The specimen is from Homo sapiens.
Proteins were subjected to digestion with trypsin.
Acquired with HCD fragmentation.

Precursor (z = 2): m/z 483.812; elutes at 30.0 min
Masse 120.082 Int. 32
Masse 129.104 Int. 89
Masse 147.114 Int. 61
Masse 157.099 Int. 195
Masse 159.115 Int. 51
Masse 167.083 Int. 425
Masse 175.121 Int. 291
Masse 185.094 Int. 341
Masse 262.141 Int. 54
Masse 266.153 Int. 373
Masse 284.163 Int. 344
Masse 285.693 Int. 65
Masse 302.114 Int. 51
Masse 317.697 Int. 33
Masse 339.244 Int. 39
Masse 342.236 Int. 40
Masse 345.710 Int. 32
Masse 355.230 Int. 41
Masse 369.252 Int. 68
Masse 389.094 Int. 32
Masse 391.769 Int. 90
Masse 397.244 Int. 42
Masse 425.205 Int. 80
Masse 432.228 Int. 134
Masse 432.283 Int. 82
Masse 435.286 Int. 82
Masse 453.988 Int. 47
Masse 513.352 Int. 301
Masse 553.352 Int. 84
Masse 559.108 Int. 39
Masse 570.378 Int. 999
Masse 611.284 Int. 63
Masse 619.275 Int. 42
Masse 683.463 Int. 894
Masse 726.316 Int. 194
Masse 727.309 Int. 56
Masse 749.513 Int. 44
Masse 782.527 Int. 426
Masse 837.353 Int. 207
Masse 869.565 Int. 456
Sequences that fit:
1. PSVLGPLKR (99%)
PTMs: none
Calculated mass: 965.6022 Da
Intensity explained: 79%
Bonds covered: 6 of 8
Neutral mass: 965.609 Da
What each peak is:
Masse 120.082 Int. 32 <n/a>
Masse 129.104 Int. 89 <n/a>
Masse 147.114 Int. 61 <n/a>
Masse 157.099 Int. 195 <a2>
Masse 159.115 Int. 51 <n/a>
Masse 167.083 Int. 425 <b2-H2O>
Masse 175.121 Int. 291 <y1>
Masse 185.094 Int. 341 <b2>
Masse 262.141 Int. 54 <n/a>
Masse 266.153 Int. 373 <b3-H2O>
Masse 284.163 Int. 344 <b3>
Masse 285.693 Int. 65 <y5++>
Masse 302.114 Int. 51 <n/a>
Masse 317.697 Int. 33 <n/a>
Masse 339.244 Int. 39 <PLK internal>
Masse 342.236 Int. 40 <y6++>
Masse 345.710 Int. 32 <n/a>
Masse 355.230 Int. 41 <n/a>
Masse 369.252 Int. 68 <a4>
Masse 389.094 Int. 32 <n/a>
Masse 391.769 Int. 90 <y7++>
Masse 397.244 Int. 42 <b4>
Masse 425.205 Int. 80 <n/a>
Masse 432.228 Int. 134 <n/a>
Masse 432.283 Int. 82 <n/a>
Masse 435.286 Int. 82 <y8++>
Masse 453.988 Int. 47 <n/a>
Masse 513.352 Int. 301 <y4>
Masse 553.352 Int. 84 <y5-NH3>
Masse 559.108 Int. 39 <n/a>
Masse 570.378 Int. 999 <y5>
Masse 611.284 Int. 63 <n/a>
Masse 619.275 Int. 42 <n/a>
Masse 683.463 Int. 894 <y6>
Masse 726.316 Int. 194 <n/a>
Masse 727.309 Int. 56 <n/a>
Masse 749.513 Int. 44 <n/a>
Masse 782.527 Int. 426 <y7>
Masse 837.353 Int. 207 <n/a>
Masse 869.565 Int. 456 <y8>